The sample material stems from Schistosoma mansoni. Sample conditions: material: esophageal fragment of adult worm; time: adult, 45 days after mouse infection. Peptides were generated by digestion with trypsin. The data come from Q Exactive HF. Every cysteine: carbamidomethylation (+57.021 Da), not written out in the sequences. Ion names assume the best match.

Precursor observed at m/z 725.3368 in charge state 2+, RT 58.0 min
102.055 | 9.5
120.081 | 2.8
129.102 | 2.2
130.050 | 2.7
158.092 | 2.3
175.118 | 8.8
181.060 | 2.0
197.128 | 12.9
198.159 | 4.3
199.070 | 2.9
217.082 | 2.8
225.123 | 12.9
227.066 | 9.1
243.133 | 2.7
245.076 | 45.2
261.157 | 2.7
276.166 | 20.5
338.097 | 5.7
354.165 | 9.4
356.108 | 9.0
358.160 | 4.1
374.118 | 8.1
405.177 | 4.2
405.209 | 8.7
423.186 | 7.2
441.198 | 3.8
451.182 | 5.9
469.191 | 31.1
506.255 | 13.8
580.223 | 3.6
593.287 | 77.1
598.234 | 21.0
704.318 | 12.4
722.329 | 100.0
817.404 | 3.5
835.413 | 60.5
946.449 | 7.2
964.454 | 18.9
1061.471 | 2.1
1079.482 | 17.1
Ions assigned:
  175.118 y1
  276.166 y2
  405.209 y3
  506.255 y4
  593.287 y5
  722.329 y6
  835.413 y7
  964.454 y8
  1079.482 y9
  158.092 y1-NH3
  704.318 y6-H2O
  817.404 y7-H2O
  946.449 y8-H2O
  1061.471 y9-H2O
  225.123 b2-NH3
  354.165 b3-NH3
  469.191 b4-NH3
  598.234 b5-NH3
  199.070 int. ES-H2O
  217.082 int. ES
  227.066 int. ED-H2O
  243.133 int. LE
  245.076 int. ED
  356.108 int. EDE-H2O
  358.160 int. LED
  374.118 int. EDE
  102.055 imm(E)
Best match: QLEDELESTETR
ID confidence: 0.99
Alternatives: none
PTMs: none
Chemical formula: C58H96N16O27
Cleavages seen: 9 of 11
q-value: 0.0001
Stretches of unproven order: Q1-E3